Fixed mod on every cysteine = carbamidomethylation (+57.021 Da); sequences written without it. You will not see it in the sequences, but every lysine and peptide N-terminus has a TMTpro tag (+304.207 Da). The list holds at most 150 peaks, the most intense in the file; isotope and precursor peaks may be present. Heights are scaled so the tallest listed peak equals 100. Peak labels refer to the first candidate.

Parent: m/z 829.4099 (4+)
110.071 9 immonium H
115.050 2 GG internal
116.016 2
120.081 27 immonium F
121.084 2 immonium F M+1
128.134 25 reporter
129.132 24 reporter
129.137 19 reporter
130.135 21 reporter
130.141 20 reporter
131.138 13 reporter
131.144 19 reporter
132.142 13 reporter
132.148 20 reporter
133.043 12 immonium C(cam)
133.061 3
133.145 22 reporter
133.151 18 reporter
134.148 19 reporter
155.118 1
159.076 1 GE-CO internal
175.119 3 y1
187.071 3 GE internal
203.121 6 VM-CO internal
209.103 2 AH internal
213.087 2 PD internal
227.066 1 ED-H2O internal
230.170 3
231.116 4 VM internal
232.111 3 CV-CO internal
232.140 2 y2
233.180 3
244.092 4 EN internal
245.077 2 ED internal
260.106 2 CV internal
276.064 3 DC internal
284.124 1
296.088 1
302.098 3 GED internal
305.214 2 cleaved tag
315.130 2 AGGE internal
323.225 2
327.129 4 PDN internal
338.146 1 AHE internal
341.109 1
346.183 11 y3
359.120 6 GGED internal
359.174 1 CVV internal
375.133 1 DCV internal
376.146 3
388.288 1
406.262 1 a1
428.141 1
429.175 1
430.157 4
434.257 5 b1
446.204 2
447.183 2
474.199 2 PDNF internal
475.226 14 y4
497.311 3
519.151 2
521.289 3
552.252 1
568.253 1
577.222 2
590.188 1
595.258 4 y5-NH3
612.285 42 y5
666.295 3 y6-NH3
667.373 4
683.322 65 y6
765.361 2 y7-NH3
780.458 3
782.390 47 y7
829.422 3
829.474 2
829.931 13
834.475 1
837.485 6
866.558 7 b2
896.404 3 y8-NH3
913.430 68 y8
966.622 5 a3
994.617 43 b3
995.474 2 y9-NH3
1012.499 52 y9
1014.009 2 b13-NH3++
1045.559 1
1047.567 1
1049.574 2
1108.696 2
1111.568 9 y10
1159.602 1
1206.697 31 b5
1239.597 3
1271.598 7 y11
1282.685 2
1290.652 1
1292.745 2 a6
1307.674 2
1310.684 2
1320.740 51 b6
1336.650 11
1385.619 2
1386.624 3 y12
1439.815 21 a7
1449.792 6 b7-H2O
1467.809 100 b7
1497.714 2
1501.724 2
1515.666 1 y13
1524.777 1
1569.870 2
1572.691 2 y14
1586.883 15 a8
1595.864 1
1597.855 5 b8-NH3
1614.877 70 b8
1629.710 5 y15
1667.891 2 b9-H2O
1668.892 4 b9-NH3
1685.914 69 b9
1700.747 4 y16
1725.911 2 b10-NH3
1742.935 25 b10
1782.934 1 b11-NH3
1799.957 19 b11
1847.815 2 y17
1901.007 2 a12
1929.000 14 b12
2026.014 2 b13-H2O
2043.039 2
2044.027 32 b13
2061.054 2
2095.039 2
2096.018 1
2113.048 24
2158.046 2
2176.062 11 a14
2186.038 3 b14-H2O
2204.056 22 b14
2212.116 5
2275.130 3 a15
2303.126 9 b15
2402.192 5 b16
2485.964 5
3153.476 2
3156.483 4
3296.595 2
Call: EKQPDNFFAGGEDCVVMVAHENGR (0.99)
PTMs: only the fixed ones | Formula: C130[13C]14H222N36[15N]4O45S2 | Theoretical neutral mass: 3313.6105 Da | Precursor error: -0.0 ppm | Matched intensity: 88% | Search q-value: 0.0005 | Protein: Neurocan core protein (Ncan, P55067) | Location: 1112-1135 | Taxon: Rattus norvegicus | Measured neutral mass: 3313.610 Da | Stretches of unproven order: P4-D5

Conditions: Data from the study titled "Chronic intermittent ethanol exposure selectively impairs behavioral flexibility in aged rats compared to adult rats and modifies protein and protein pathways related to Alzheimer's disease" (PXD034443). Sample origin: Rattus norvegicus. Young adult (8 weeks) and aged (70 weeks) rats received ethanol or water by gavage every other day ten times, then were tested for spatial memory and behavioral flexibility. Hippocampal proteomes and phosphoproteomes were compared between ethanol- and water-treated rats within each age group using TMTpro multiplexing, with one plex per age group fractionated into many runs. Conditions of this sample: material: hippocampus; time: aged (70 weeks old at start); tmt mix: ethanol gavage and water gavage rats; fraction: 19. Proteins were subjected to digestion with trypsin. Note that the instrument was Q Exactive HF.